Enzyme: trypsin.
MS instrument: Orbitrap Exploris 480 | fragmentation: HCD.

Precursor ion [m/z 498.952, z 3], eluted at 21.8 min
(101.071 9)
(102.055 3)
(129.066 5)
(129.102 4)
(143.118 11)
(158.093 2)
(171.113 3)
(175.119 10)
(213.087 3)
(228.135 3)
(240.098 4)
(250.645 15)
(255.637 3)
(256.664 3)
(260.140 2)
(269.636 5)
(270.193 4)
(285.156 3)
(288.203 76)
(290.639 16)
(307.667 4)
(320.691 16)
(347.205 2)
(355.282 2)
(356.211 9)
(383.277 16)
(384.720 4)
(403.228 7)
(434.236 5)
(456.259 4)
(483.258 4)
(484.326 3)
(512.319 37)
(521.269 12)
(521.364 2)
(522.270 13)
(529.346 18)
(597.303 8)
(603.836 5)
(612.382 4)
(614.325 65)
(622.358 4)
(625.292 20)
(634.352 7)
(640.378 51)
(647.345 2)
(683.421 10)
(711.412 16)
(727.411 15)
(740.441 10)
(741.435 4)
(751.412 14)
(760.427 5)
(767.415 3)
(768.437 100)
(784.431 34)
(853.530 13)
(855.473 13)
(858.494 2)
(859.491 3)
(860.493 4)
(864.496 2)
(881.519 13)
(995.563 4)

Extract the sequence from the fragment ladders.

The precursor m/z of 498.952 at charge 3+ translates to a neutral mass of 1493.834 Da.

Beginning at water plus a proton (19.018), read the y ions from the C-terminus:
y1 175.119: +156.101 = R
y2 288.203: +113.084 = L/I
y3 403.228: +115.025 = D
y5 614.325: +211.097 = possibly N + P (order not shown)
y6 727.411: +113.086 = L/I
y7 784.431: +57.020 = G
y8 855.473: +71.042 = A
Step from the final y ion to the whole peptide (MH+): 639.37 = a gap of unknown composition

With a proton (1.007) as the starting point, the b ladder from the N-terminus reads:
b2 270.193: +269.186 = possibly L/I + R (order not shown)
b3 383.277: +113.084 = L/I
b4 512.319: +129.042 = E
b5 640.378: +128.059 = Q
b6 711.412: +71.034 = A
b7 768.437: +57.025 = G
b8 881.519: +113.082 = L/I
b9 995.563: +114.044 = N

From b 995.563, y 403.228 and the neutral mass: 97.06 = P

These steps get as far as {269.186}LEQAGLNPDLR, leaving the gaps open. L is written for L/I.

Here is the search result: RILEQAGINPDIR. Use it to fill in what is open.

269.186 = RI (calculated 269.185)
Calculated mass 1493.831 Da; observed 1493.834 Da.

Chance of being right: 99%
Peak assignments: 101.071: immonium Q; 102.055: immonium E; 129.066: internal AG; 143.118: internal GI-CO; 158.093: y1-NH3; 171.113: internal GI; 175.119: y1; 213.087: internal PD; 228.135: internal IN; 250.645: y4^2+; 256.664: b4^2+; 270.193: b2; 285.156: internal GIN; 288.203: y2; 307.667: y5^2+; 320.691: b5^2+; 347.205: b6-H2O^2+; 355.282: a3; 356.211: b6^2+; 383.277: b3; 384.720: b7^2+; 403.228: y3; 483.258: y4-NH3; 484.326: a4; 512.319: b4; 597.303: y5-NH3; 612.382: a5; 614.325: y5; 640.378: b5; 683.421: a6; 711.412: b6; 727.411: y6; 740.441: a7; 751.412: b7-NH3; 768.437: b7; 784.431: y7; 853.530: a8; 855.473: y8; 864.496: b8-NH3; 881.519: b8; 995.563: b9
Probably mixed in: TTDKTVLVLSSATR (3+, m/z 497.95): 434.236: y4; 521.269: y5; 634.352: y6; 858.494: b8